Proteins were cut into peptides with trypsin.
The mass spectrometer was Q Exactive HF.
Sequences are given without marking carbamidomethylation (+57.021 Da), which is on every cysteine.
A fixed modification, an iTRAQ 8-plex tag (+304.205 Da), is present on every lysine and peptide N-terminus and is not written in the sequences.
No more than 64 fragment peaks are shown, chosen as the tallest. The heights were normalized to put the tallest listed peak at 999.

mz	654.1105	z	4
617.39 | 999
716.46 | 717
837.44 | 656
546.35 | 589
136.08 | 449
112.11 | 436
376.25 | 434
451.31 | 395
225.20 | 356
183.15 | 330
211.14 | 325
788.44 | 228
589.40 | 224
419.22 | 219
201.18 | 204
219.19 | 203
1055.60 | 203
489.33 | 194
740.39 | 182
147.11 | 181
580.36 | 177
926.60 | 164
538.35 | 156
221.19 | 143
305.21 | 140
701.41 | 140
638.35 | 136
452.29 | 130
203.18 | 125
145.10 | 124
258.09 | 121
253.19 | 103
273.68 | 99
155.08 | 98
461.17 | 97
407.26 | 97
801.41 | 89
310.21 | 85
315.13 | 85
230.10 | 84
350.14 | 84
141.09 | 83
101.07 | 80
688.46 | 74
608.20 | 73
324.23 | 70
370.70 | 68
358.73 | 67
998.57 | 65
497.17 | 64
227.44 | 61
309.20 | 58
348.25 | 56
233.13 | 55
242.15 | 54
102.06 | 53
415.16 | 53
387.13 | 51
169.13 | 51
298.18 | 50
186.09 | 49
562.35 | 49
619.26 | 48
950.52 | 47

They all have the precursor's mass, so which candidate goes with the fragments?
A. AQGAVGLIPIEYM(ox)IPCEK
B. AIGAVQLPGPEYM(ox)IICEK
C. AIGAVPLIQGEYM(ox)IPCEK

Option C. Count the b and y ions that match: 9 for A, 9 for B and 13 for C.

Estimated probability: 0.99
Peak labels:
451.31 → y1
580.36 → y2
740.39 → y3
370.70 → y3 2+
837.44 → y4
419.22 → y4 2+
950.52 → y5
376.25 → b1
489.33 → b2
546.35 → b3
617.39 → b4
716.46 → b5
926.60 → b7
562.35 → y2-H2O
348.25 → a1
589.40 → a4
688.46 → a5
183.15 → int. PL-CO
186.09 → int. QG
211.14 → int. PL
230.10 → int. PC-CO
242.15 → int. IQ
258.09 → int. PC
310.21 → int. VPL
315.13 → int. QGE
324.23 → int. PLI
350.14 → int. GEY
387.13 → int. PCE
638.35 → int. PLIQGE
101.07 → imm. Q
102.06 → imm. E
136.08 → imm. Y
305.21 → cleaved tag